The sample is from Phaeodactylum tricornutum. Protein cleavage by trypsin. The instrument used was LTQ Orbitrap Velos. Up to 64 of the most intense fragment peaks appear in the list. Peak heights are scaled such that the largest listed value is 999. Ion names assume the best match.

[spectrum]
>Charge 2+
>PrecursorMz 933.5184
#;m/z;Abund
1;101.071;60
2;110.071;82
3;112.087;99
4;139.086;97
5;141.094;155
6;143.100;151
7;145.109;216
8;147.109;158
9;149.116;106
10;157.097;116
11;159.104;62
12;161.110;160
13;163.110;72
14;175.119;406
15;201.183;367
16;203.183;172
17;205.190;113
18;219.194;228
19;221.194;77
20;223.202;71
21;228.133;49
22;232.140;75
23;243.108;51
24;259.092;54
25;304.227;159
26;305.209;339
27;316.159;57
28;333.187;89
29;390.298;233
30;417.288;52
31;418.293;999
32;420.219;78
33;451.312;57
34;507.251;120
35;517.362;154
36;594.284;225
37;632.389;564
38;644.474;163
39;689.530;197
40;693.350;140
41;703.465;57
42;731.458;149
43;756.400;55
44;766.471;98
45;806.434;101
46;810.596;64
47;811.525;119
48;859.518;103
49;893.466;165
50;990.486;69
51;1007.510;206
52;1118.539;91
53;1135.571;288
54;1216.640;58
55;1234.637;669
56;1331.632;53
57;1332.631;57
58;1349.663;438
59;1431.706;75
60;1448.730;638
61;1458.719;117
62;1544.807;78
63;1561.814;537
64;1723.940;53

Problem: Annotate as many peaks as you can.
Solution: immonium Q 101.071, immonium R-NH3 112.087, y1 175.119, int VQ 228.133, y2 232.140, int QN 243.108, whole tag 305.209, y3-NH3 316.159, y3 333.187, a1 390.298, b1 418.293, y4 420.219, y5 507.251, b2 517.362, y6 594.284, b3 632.389, y7 693.350, a4 703.465, b4 731.458, y8 806.434, b5 859.518, y9 893.466, y10-NH3 990.486, y10 1007.510, y11-NH3 1118.539, y11 1135.571, y12 1234.637, y13-NH3 1332.631, y13 1349.663, y14-NH3 1431.706, y14 1448.730

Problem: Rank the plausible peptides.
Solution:
1. [iTRAQ8plex]-IVDVQNSLVSSSTGR 99%

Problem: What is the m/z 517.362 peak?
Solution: The identity of the m/z 517.362 peak is b2: the first 2 residues (IV), charge 1+.

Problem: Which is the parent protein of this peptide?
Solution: Uncharacterized protein (PTTT1_LOCUS14356, A0A8J9X1Z7), residues 146 to 160.

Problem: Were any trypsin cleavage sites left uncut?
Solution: None.

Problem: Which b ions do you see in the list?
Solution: b1, b2, b3, b4 and b5.